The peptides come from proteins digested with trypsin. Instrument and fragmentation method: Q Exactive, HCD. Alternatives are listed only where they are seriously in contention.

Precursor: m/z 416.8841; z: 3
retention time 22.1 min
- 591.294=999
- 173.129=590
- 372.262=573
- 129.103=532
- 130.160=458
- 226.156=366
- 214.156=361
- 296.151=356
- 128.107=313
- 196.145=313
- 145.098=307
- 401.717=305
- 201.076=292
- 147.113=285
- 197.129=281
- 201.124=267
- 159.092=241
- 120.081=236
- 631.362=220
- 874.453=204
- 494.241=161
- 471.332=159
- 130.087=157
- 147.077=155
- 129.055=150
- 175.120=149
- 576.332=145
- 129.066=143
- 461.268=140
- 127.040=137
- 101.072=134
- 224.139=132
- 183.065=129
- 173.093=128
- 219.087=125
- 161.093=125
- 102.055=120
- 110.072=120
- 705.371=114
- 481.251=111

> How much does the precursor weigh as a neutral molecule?
1247.630 Da [(m/z − 1.00728) × 3].

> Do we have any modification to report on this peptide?
Yes. To report: carbamidomethylation on C7.

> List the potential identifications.
VTSSGWC(+57.02)VPKK
Match confidence: near certain, 99%

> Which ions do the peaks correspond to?
y1-H2O+ 129.10
y1-NH3+ 130.09
y1+ 147.11
immonium W 159.09
a2+ 173.13
b2+ 201.12
y3+ 372.26
y4+ 471.33
y8++ 481.25
y5+ 631.36

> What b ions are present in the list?
b2.

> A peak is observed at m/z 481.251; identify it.
The peak at m/z 481.251 belongs to y8++, i.e. the last 8 residues (SGWCVPKK), charge 2+.

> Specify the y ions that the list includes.
y1, y3, y4, y5 and y8.